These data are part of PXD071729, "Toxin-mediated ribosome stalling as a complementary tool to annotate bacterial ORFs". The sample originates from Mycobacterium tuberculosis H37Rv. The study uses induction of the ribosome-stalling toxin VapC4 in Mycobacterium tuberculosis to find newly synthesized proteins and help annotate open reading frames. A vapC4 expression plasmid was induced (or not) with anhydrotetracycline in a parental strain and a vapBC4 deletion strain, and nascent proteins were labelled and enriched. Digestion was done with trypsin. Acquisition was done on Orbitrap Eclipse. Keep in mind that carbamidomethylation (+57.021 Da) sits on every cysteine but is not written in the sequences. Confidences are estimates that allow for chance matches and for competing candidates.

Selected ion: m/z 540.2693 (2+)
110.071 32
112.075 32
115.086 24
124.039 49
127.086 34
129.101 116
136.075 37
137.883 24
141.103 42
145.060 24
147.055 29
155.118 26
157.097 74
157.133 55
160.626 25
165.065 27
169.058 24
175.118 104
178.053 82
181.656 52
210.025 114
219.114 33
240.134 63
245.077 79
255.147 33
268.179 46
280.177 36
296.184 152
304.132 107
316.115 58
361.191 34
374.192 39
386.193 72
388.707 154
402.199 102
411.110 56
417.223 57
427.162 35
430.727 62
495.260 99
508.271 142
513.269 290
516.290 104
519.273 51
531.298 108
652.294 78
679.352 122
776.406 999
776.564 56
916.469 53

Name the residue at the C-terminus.
Arginine [R].

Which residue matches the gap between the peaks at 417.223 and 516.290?
Observed difference: 99.067. Matching residue: valine (V). Residue mass: 99.068.

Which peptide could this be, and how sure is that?
- VGM(ox)PYVNQR [confident]

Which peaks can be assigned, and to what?
a2: 129.10
imm(Y): 136.08
b2: 157.10
y1: 175.12
b3-CH4SO: 240.13
b3: 304.13
y6^2: 388.71
y3: 417.22
parent-CH4SO^2: 508.27
y4: 516.29
y5: 679.35
y6: 776.41
y8-CH4SO: 916.47

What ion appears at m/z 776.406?
m/z 776.406 is identified as y6, representing the last 6 residues (PYVNQR), charge 1+.

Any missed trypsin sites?
None were missed.

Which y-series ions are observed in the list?
y1, y3, y4, y5 and y6.

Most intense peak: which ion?
m/z 776.406 corresponds to y6, i.e. the last 6 residues (PYVNQR), charge 1+.